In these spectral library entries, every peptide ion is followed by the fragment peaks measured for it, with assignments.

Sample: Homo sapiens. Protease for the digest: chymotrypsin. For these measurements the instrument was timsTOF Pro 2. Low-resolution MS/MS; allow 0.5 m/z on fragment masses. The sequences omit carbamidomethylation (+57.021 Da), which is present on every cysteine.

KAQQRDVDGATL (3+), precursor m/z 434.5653
413.6	8	b7++
422.9	7	?
423.3	7	?
428.6	22	parent-H2O+++
428.9	21	?
429.3	9	?
471.3	24	b8++
491.3	11	?
499.8	33	b9++
500.3	20	?
500.8	8	?
512.8	7	?
521.3	53	?
521.8	28	?
522.3	13	?
526.3	8	b10-H2O++
526.8	16	?
527.3	9	?
535.3	100	b10++
535.8	69	?
536.3	21	?
536.8	8	?
555.3	9	?
563.8	15	?
563.8	7	?
564.3	15	?
571.8	23	?
572.3	20	?
576.8	37	b11-H2O++
577.3	38	?
577.8	17	?
578.3	16	?
578.8	10	?
585.8	56	b11++
586.3	48	?
586.8	16	?
799.4	7	?
813.4	14	?
870.4	15	?
941.5	9	b8+
Chance of being right: 0.99